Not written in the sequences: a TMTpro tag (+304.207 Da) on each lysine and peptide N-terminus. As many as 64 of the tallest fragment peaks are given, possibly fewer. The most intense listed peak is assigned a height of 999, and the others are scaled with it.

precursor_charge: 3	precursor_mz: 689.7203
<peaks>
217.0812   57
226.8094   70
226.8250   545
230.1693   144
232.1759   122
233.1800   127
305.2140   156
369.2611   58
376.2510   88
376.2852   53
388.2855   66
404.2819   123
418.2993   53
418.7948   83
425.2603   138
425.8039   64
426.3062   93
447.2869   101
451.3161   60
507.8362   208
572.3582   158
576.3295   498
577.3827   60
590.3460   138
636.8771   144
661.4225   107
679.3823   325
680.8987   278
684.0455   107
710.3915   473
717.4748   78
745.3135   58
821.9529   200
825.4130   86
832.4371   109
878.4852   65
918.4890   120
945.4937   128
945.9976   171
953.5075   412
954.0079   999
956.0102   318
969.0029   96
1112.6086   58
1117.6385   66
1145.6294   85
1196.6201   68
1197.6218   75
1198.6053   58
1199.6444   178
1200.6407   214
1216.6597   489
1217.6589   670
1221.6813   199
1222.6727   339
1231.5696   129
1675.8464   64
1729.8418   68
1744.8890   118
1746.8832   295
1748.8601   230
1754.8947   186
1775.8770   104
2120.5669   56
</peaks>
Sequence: VKYNEDVGELHR
Confidence: near certain, 99%
Runners-up: none found
Modifications: only the fixed ones; Theoretical neutral mass: 2066.1406 Da; Backbone bonds with an ion: 6 of 11; Observed mass: 2066.139 Da; Residues whose order the peaks leave open: Y3-E5, V7-E9, H11-R12
What each peak is:
305.2140: tag ion
376.2852: a1
404.2819: b1
418.7948: b2(2+)
425.2603: y3
679.3823: b6(2+)
684.0455: parent-NH3(3+)
710.3915: y6
821.9529: b9(2+)
825.4130: y7
832.4371: y11(2+)
878.4852: b10(2+)
1231.5696: y10

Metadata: The peptides come from proteins digested with trypsin. Spectrometer: Orbitrap Fusion Lumos.